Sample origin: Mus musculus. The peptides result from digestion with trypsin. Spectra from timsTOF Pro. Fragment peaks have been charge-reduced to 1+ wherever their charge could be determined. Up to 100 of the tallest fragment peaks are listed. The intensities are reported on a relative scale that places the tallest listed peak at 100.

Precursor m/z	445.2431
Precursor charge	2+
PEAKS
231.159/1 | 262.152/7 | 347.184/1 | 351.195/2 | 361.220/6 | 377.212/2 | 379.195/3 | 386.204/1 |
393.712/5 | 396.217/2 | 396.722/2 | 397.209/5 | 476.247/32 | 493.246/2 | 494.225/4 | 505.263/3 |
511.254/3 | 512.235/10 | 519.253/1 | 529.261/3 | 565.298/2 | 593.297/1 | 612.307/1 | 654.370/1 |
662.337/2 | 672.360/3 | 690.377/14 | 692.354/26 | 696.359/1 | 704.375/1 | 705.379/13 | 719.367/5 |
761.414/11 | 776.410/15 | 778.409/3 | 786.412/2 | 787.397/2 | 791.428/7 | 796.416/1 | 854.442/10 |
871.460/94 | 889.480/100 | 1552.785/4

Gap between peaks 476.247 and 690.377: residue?
Observed difference: 214.130. Matching residue: lysine (K) with hydroxyisobutyrylation. Residue mass: 214.132.

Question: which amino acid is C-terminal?
Residue: arginine (R).

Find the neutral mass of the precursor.
Neutral mass = 2 × (m/z − 1.00728) = 888.472 Da.

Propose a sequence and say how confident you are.
QAK(hib)DVSR (0.90)

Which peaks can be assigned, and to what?
262.152 [y2]; 361.220 [y3]; 476.247 [y4]; 690.377 [y5]; 761.414 [y6]; 529.261 [b4]; 397.209 [b3-NH3]; 511.254 [b4-H2O]; 512.235 [b4-NH3]; 889.480 [precursor]